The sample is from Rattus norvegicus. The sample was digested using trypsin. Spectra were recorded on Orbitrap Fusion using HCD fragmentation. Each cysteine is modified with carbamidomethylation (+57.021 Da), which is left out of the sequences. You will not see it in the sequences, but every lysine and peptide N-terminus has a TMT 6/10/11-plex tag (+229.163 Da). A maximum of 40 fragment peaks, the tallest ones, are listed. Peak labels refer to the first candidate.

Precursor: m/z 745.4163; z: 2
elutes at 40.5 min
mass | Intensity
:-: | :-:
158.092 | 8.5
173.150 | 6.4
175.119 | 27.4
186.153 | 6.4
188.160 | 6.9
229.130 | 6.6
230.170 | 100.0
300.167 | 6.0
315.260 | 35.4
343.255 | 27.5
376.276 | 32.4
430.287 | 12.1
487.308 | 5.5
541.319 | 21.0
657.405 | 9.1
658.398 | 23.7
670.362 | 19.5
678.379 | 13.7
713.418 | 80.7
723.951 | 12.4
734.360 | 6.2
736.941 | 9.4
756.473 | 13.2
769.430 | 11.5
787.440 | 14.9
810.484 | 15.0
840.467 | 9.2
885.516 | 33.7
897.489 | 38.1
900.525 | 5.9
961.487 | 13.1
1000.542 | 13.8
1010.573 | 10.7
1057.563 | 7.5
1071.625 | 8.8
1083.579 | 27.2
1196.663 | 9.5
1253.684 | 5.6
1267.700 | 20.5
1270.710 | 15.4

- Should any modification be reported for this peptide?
  Yes. What should be reported: oxidation on M2.

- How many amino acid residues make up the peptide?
  Length: 12 residues.

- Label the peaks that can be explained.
  y1 +R = 175.119; y7 = 657.405; y8 +V = 756.473; y9 +E = 885.516; y10 +D = 1000.542; b1 +L = 343.255; b4 +M[Oxidation]DE = 734.360; b7 +VAG = 961.487; y1-NH3 = 158.092; y2-NH3 = 229.130; y3-NH3 = 300.167; y11-CH4SO = 1083.579; b3-CH4SO = 541.319; b4-CH4SO = 670.362; b5-CH4SO = 769.430; b6-CH4SO = 840.467; b7-CH4SO = 897.489; b8-CH4SO = 1010.573; a1 = 315.260; precursor-CH4SO(2+) = 713.418; cleaved tag = 230.170

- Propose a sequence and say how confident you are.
  LM[Oxidation]DEVAGIVAAR [almost certain]